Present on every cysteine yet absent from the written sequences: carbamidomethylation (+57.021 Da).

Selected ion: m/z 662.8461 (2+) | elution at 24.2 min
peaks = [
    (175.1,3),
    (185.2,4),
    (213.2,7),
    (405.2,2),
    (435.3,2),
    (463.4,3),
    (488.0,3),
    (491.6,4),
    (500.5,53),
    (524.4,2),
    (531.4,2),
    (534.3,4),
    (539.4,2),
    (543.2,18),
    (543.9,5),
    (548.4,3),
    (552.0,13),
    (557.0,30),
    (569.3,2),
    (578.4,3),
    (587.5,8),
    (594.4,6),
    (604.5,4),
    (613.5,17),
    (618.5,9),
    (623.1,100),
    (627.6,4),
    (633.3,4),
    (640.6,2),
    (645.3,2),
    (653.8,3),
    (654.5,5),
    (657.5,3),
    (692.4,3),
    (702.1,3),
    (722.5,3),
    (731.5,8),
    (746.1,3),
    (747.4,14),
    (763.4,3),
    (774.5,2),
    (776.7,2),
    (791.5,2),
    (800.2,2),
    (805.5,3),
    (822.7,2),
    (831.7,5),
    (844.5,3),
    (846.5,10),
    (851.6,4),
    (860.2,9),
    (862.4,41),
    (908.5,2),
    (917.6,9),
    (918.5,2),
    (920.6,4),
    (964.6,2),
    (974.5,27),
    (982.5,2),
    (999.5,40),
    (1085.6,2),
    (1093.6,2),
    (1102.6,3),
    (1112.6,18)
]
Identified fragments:
- 500.5: y8(2+)
- 862.4: y7
- 999.5: y8
- 557.0: y9(2+)
- 1112.6: y9
- 613.5: y10(2+)
- 747.4: y6
- 213.2: b2
- 534.3: y4
- 633.3: y5
- 185.2: a2
- 920.6: b8
- 692.4: b6
- 463.4: b4
- 578.4: b5
- 175.1: y1
- 791.5: b7
- 435.3: a4
- 982.5: y8-17
- 405.2: y3
- 774.5: b7-17
Candidates, best first:
#1 VLIHDNVETER | 0.99
Chemical formula: C56H93N17O20
Calculated mass: 1323.6783 Da
Precursor mass error: -0.5 ppm
Backbone bonds with an ion: 9 of 10
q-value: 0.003

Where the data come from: Experimental condition: run type: fraction series; organism: Candidatus Nanohaloarchaeum antarcticus with Halorubrum lacusprofundi (enrichment co-culture); material: cells (whole cell protein extract); extract: SDS-PAGE gel slice, in-gel trypsin digest; fraction: gel slice below 52 kDa. The digest was prepared with trypsin. Run on Orbitrap Fusion Lumos. MS2 resolution: low (0.5 m/z tolerance).